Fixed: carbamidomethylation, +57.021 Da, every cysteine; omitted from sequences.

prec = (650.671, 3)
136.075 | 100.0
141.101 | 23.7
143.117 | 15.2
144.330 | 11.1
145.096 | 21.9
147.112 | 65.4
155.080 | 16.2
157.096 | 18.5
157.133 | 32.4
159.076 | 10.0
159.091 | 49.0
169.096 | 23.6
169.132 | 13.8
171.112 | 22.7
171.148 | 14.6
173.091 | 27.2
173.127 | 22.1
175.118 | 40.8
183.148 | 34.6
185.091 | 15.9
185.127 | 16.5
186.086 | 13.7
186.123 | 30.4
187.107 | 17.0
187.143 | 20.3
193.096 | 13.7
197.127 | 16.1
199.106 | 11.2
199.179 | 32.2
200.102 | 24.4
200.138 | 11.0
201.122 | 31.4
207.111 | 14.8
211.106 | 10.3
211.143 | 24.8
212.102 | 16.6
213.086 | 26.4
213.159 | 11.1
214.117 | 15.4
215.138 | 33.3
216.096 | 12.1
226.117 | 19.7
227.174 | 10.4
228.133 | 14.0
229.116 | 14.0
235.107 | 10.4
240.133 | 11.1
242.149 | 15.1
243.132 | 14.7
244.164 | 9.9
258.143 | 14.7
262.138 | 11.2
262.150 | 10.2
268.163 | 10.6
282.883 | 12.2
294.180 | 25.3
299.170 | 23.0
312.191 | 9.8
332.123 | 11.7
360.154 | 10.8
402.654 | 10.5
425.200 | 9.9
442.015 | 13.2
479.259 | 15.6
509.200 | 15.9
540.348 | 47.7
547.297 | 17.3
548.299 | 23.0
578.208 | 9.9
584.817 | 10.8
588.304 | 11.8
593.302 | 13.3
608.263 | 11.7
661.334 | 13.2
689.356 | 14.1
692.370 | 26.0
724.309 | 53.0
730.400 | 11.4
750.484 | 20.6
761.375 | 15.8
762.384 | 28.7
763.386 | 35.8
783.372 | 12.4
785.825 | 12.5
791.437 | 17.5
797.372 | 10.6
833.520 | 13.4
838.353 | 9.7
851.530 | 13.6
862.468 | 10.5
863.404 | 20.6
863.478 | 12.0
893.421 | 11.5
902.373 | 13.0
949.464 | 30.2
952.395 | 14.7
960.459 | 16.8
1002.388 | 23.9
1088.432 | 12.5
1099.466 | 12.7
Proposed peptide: KQGLLPLTFNNPSDYDK (near certain)
Modifications: none
Chemical formula: C88H136N22O28
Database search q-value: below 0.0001
Order not shown by the fragments: K1-L5, P6-L7, P12-D14
Assignments: 136.075: Imm-Y, 147.112: y1, 724.309: y6, 540.348: b5, 294.180: PLT-H2O internal, 299.170: QGL internal, 750.484: b7, 952.395: y8, 851.530: b8, 833.520: b8-H2O, 1099.466: y9, 262.138: y2, 240.133: b2-NH3, 425.200: y3, 578.208: PSDYD internal, 312.191: PLT internal, 838.353: y7
Apparently also in the isolation window: AIGATPLIQGEYMVSCDK/3 at m/z 651.65, with 185.127: b2, 242.149: b3, 509.200: y4, 902.373: y7, 1088.432: y9

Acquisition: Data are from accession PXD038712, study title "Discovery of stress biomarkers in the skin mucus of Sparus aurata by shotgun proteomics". The sample was obtained from Sparus aurata. Sample conditions: material: skin mucus; treatment: hypoxia. Enzyme: trypsin. Which instrument? Q Exactive.